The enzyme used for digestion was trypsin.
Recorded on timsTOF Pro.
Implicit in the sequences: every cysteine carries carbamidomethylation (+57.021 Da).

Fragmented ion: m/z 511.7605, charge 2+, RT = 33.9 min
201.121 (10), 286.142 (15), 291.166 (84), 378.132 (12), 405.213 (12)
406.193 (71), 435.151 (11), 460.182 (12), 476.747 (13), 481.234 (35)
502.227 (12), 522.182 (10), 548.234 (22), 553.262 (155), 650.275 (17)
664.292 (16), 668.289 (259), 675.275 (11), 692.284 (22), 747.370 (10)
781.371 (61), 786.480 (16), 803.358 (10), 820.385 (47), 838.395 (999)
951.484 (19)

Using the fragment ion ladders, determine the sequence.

Precursor neutral mass is 1021.506 Da (m/z 511.7605, charge state 2+).

y series, reading in from the C-terminus, initial value water plus a proton (19.018):
y(n) 291.166: +272.148 = residues not identified by this step
y(n) 406.193: +115.027 = D
y(n) 553.262: +147.069 = F
y(n) 668.289: +115.027 = D
y(n) 781.371: +113.082 = L/I
y(n) 838.395: +57.024 = G
y(n) 951.484: +113.089 = L/I
Between the last y ion and the whole peptide (MH+): 71.03 = A

From these steps alone: ALGLDFD[gap 272.148]. Each L may be isoleucine.

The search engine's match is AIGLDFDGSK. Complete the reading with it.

272.148 = GSK (calculated 272.148)
The peptide's calculated mass is 1021.508 Da.

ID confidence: 99%
Labelled peaks: y8 = 838.395, y6 = 668.289, y5 = 553.262, y3 = 291.166, y4 = 406.193, y7 = 781.371, y8-H2O = 820.385, y9 = 951.484, y6-H2O = 650.275, int. GLD = 286.142, int. DFD = 378.132, int. DFDG = 435.151